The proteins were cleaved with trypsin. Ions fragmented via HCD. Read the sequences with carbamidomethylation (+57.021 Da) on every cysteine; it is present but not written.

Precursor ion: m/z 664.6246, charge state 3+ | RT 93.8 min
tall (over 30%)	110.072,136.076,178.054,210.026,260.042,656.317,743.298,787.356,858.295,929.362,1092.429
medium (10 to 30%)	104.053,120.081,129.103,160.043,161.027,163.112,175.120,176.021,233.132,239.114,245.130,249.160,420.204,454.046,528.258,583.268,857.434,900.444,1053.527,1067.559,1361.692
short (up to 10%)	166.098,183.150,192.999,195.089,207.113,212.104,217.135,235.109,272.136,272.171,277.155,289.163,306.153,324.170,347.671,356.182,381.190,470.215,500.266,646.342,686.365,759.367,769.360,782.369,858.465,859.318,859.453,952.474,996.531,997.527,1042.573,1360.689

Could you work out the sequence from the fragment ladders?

Since the precursor at m/z 664.6246 has charge 3+, its neutral mass is 1990.852 Da.

y series, reading in from the C-terminus, initial value water plus a proton (19.018):
y1 175.120: +156.102 = R
y2 289.163: +114.043 = N
y3 420.204: +131.041 = M
y4 583.268: +163.064 = Y
y5 743.298: +160.030 = C(+57.02)
y ion 929.362: +186.064 = tentatively W, or A + D, or E + G, order unknown
y ion 1092.429: +163.067 = Y
Step from the final y ion to the whole peptide (MH+): 899.43 = a gap, not read here

For the b series, read from the N-terminus and start from a proton (1.007):
b ion 324.170: +323.163 = a gap, not read here
b ion 381.190: +57.020 = G
b ion 528.258: +147.068 = F
b ion 656.317: +128.059 = Q
b ion 787.356: +131.039 = M
b ion 900.444: +113.088 = L/I

Result: (323.163 Da)GFQMLY(186.064 Da)CYMNR, incomplete where a mass is shown. Each L may be isoleucine.

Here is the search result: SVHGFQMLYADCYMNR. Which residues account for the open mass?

Gap 323.163 -> SVH (323.159)
Gap 186.064 -> AD (186.064)
The whole peptide comes to 1990.849 Da, against 1990.852 measured.

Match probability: 99%
Peak labels:
104.05	imm M
110.07	imm H
120.08	imm F
136.08	imm Y
175.12	y1
195.09	internal HG
207.11	internal YA-CO
235.11	internal YA
249.16	internal LY-CO
272.14	y2-NH3
277.16	internal LY
289.16	y2
306.15	b3-H2O
324.17	b3
381.19	b4
420.20	y3
470.22	internal HGFQ
500.27	a5
528.26	b5
583.27	y4
656.32	b6
743.30	y5
759.37	a7
787.36	b7
900.44	b8
929.36	y7
1092.43	y8